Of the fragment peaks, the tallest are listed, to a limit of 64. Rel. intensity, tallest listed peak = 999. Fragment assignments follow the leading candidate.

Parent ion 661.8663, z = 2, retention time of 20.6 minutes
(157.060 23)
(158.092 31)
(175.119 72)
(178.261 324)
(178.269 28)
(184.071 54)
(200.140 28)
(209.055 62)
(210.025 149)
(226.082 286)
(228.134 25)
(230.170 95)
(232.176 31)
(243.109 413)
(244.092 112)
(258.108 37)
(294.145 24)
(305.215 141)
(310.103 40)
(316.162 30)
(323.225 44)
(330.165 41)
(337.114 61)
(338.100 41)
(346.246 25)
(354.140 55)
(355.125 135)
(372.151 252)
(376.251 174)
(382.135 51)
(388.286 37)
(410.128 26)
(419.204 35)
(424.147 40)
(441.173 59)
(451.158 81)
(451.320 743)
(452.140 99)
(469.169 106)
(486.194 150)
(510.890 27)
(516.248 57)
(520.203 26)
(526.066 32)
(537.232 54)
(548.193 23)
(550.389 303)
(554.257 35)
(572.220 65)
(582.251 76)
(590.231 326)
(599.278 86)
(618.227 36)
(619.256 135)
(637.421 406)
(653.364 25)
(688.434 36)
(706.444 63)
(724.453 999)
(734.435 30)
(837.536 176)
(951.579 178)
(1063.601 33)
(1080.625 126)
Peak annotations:
ion	m/z
internal-NI-CO	200.140
b2-NH3	226.082
internal-NI	228.134
b2	243.109
internal-EN	244.092
internal-QE	258.108
intact tag	305.215
b3-H2O	354.140
b3-NH3	355.125
b3	372.151
y1	451.320
b4-NH3	469.169
b4	486.194
y2	550.389
b5-NH3	582.251
b5	599.278
y3	637.421
y4-H2O	706.444
y4	724.453
y5	837.536
y6	951.579
y7-NH3	1063.601
y7	1080.625
Candidate: NQENISSVK(tmtpro) - 99%
Modified residues: a TMTpro tag on K9 | Theoretical neutral mass: 1321.7162 Da | Share of listed intensity explained: 65% | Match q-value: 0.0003 | Organism: Mus musculus | Precursor neutral mass: 1321.718 Da | Residues the ladder does not order: N1-Q2

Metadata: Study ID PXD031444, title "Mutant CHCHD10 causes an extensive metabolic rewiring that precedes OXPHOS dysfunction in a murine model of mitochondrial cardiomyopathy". The analysed material came from Mus musculus. Conditions of this sample: material: heart. The peptides result from digestion with trypsin. Which instrument and fragmentation? Orbitrap Fusion Lumos and HCD.